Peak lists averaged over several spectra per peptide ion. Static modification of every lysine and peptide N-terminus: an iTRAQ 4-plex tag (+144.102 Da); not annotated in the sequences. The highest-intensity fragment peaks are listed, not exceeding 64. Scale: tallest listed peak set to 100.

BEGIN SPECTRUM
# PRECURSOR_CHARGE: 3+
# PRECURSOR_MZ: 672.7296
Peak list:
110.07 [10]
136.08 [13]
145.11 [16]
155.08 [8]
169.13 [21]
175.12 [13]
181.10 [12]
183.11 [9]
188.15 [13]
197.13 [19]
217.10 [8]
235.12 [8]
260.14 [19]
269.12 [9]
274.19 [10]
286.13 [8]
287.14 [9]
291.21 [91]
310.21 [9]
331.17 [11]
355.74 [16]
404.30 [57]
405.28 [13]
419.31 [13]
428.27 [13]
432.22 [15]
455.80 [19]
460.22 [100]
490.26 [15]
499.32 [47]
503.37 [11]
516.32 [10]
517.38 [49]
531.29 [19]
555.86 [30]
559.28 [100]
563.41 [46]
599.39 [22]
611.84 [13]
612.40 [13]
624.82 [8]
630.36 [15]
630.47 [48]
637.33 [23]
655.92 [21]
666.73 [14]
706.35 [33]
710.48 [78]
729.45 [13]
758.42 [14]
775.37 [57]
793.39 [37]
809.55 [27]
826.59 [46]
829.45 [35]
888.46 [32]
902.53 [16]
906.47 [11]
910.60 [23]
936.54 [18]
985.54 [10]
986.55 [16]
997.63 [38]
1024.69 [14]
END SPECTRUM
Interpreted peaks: 291.21 is y1 +K, 563.41 is y2 +K, 710.48 is y3 +F, 355.74 is y3(2+), 809.55 is y4 +V, 405.28 is y4(2+), 910.60 is y5 +T, 455.80 is y5(2+), 997.63 is y6 +S, 499.32 is y6(2+), 555.86 is y7(2+) +L, 612.40 is y8(2+) +L, 655.92 is y9(2+) +S, 729.45 is y10(2+) +F, 260.14 is b1 +D, 331.17 is b2 +A, 460.22 is b3 +E, 559.28 is b4 +V, 706.35 is b5 +F, 793.39 is b6 +S, 906.47 is b7 +L, 274.19 is y1-NH3, 775.37 is b6-H2O, 888.46 is b7-H2O, 432.22 is a3, 531.29 is a4, 666.73 is parent-H2O(3+), 145.11 is cleaved tag
Candidates, best first:
1. DAEVFSLLSTVFKK | 0.99
Molecular formula: C86[13C]9H154N19[15N]3O25
Intensity explained: 60%
Order not shown by the fragments: none

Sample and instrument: This one is from Plasmodium falciparum. Fragmentation was carried out by HCD.